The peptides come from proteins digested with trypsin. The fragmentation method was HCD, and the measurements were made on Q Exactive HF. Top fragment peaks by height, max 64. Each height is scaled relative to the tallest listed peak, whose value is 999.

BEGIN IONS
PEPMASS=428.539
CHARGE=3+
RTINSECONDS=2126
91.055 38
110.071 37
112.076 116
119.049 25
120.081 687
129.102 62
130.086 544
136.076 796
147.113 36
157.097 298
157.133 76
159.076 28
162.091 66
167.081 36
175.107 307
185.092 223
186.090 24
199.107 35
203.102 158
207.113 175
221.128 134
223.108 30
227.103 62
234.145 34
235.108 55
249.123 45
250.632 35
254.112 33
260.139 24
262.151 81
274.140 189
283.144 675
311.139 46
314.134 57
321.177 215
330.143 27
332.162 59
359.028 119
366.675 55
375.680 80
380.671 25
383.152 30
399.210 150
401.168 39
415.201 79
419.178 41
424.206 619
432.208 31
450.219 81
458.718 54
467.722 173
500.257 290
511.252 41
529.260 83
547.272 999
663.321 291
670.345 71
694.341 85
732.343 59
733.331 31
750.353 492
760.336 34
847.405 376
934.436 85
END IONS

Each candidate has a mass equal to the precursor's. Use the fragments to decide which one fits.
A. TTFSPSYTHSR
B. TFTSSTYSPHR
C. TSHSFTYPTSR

(A)
Looking at matched b and y ions, we get 13 for A, 5 for B and 1 for C.

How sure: 99%
Assigned peaks: 262.151 [y2]; 399.210 [y3]; 500.257 [y4]; 250.632 [y4²⁺]; 663.321 [y5]; 332.162 [y5²⁺]; 750.353 [y6]; 375.680 [y6²⁺]; 847.405 [y7]; 424.206 [y7²⁺]; 934.436 [y8]; 467.722 [y8²⁺]; 203.102 [b2]; 732.343 [y6-H2O]; 733.331 [y6-NH3]; 366.675 [y6-H2O²⁺]; 415.201 [y7-H2O²⁺]; 458.718 [y8-H2O²⁺]; 185.092 [b2-H2O]; 175.107 [a2]; 207.113 [internal FS-CO]; 221.128 [internal TF-CO]; 235.108 [internal FS]; 249.123 [internal TF]; 110.071 [imm(H)]; 120.081 [imm(F)]; 136.076 [imm(Y)]
Probably co-isolated: YFPESSK [z=2] - 147.113 [y1]; 234.145 [y2]; 311.139 [b2]; 321.177 [y3]; 450.219 [y4]; 547.272 [y5]; 694.341 [y6]